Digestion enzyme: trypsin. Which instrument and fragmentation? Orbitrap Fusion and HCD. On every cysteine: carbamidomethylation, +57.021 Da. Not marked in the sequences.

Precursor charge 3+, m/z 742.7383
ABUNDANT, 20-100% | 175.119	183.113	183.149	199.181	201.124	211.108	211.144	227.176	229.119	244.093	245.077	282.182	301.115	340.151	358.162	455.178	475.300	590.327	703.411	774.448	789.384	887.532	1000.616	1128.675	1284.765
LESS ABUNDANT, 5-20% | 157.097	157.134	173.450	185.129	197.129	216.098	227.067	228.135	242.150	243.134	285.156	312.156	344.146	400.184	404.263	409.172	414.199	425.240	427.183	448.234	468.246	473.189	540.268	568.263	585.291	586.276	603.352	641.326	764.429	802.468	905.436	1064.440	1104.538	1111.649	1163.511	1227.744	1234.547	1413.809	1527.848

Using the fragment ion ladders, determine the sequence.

Charge 3+ and m/z 742.7383 put the neutral mass of the precursor at 2225.193 Da.

Reading from the C-terminal end, the y series starts at water plus a proton (19.018):
y1 175.119: +156.101 = R
y3 404.263: +229.144 = tentatively K + T, order unknown
y4 475.300: +71.037 = A
y5 590.327: +115.027 = D
y6 703.411: +113.084 = L/I
y7 774.448: +71.037 = A
y8 887.532: +113.084 = L/I
y9 1000.616: +113.084 = L/I
y10 1128.675: +128.059 = Q
y11 1227.744: +99.069 = V
y12 1284.765: +57.021 = G
y13 1413.809: +129.044 = E
y14 1527.848: +114.039 = N
Gap from the last y ion to MH+: 698.35 = a gap that this step does not resolve

b ions in order from the N-terminus, measured from a proton (1.007):
b2 229.119: +228.112 = tentatively D + L/I, or E + V, or M + P, order unknown
b3 358.162: +129.043 = E
b4 473.189: +115.027 = D
b5 586.276: +113.087 = L/I

Given the precursor mass, the b ion at 586.276 and the y ion at 1527.848 break bonds that are 113.08 apart: L/I

That gives [228.112 Da]EDLLNEGVQLLALDA[229.144 Da]R; these steps do not settle the rest. I and L are not distinguished.

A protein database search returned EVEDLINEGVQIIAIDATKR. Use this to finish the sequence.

EV accounts for the 228.112 gap (calc. 228.111).
TK accounts for the 229.144 gap (calc. 229.143).
Its calculated mass is 2225.190 Da, and the precursor gives 2225.193.

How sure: 99%
Fragment assignments: 175.12: y1 | 404.26: y3 | 475.30: y4 | 590.33: y5 | 703.41: y6 | 774.45: y7 | 887.53: y8 | 1000.62: y9 | 1128.68: y10 | 1227.74: y11 | 1284.77: y12 | 1413.81: y13 | 1527.85: y14 | 764.43: y14^2+ | 229.12: b2 | 358.16: b3 | 473.19: b4 | 586.28: b5 | 1111.65: y10-NH3 | 211.11: b2-H2O | 340.15: b3-H2O | 455.18: b4-H2O | 568.26: b5-H2O | 201.12: a2 | 157.10: internal GV | 157.13: internal IA-CO | 185.13: internal IA | 199.18: internal LI-CO | 216.10: internal NE-CO | 227.07: internal ED-H2O | 227.18: internal LI | 228.14: internal IN | 242.15: internal QI | 244.09: internal NE | 245.08: internal ED | 285.16: internal GVQ | 301.12: internal NEG | 344.15: internal VED | 400.18: internal NEGV | 414.20: internal INEG